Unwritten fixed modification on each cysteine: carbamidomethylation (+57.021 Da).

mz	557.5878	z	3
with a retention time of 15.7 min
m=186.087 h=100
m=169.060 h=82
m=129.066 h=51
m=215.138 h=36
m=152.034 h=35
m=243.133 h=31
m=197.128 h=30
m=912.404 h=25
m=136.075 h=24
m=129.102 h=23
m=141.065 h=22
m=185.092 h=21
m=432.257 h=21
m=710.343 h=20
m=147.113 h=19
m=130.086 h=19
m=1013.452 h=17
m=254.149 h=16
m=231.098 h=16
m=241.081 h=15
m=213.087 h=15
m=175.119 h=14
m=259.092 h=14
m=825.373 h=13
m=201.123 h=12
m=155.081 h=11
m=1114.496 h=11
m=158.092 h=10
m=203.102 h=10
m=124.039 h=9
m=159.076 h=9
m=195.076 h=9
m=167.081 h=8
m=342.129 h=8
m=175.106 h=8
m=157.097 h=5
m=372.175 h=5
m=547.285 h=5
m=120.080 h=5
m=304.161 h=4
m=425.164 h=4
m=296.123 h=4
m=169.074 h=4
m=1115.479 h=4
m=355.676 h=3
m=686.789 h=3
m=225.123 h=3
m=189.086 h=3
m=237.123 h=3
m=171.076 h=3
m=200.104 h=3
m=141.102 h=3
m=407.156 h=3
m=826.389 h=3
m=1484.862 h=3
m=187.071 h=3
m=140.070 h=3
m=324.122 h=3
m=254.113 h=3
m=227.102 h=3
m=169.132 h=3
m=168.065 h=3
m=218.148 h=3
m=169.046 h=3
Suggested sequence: GQIEETTSDYDREK
Estimated probability: 99%
Mods: none | Elemental formula: C68H107N19O30 | Calculated mass: 1669.7431 Da | Explained intensity: 65% | Cleavages seen: 10 of 13 | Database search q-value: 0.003 | Measured neutral mass: 1669.742 Da | Residues the ladder does not order: G1-Q2, R12-E13
Peak assignments:
y1-H2O	129.102
y1-NH3	130.086
Imm-Y	136.075
y1	147.113
a2	158.092
b2-NH3	169.060
TS-H2O internal	171.076
TT-CO internal	175.106
TT-H2O internal	185.092
b2	186.087
TS internal	189.086
TT internal	203.102
ET-H2O internal	213.087
IE-CO internal	215.138
IE-H2O internal	225.123
ET internal	231.098
EE-H2O internal	241.081
IE internal	243.133
EE internal	259.092
y5++	355.676
IEE internal	372.175
y3	432.257
y4	547.285
y11++	686.789
y5	710.343
y6	825.373
y7	912.404
y8	1013.452
y9	1114.496

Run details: Experimental condition: organism: bioreactor microbial community (Methylocystis, Pseudoxanthomonas, Meiothermus); treatment: methane with selenate as electron acceptor. Peptides were generated by digestion with trypsin. The spectra come from Q Exactive Plus, and fragmentation was by HCD.